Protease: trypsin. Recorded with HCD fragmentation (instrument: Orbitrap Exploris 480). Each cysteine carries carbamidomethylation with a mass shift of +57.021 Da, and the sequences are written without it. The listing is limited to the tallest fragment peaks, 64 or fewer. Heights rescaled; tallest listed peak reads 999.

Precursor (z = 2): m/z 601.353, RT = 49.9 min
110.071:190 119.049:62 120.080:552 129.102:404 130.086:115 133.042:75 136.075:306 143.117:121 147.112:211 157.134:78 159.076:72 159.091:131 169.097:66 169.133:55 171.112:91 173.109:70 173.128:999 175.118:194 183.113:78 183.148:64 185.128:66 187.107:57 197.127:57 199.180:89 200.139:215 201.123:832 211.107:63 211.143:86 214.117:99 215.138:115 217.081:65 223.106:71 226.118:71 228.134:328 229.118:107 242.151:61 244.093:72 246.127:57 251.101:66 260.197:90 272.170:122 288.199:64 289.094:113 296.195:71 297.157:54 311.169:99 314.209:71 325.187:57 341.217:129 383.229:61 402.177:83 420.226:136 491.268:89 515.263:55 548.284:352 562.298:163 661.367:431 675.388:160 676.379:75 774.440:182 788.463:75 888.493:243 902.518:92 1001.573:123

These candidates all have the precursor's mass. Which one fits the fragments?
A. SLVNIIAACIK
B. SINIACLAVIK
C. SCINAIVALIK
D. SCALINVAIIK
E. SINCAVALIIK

The answer is A. b and y ions matched in the spectrum: 10 for A, 5 for B, 2 for C, 2 for D and 4 for E.

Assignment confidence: high, 99%
Fragment matches: 147.112 [y1], 260.197 [y2], 420.226 [y3], 491.268 [y4], 562.298 [y5], 675.388 [y6], 788.463 [y7], 902.518 [y8], 1001.573 [y9], 201.123 [b2], 129.102 [y1-18], 130.086 [y1-17], 183.113 [b2-18], 173.128 [a2], 341.217 [NII internal], 133.042 [C(cam) immonium]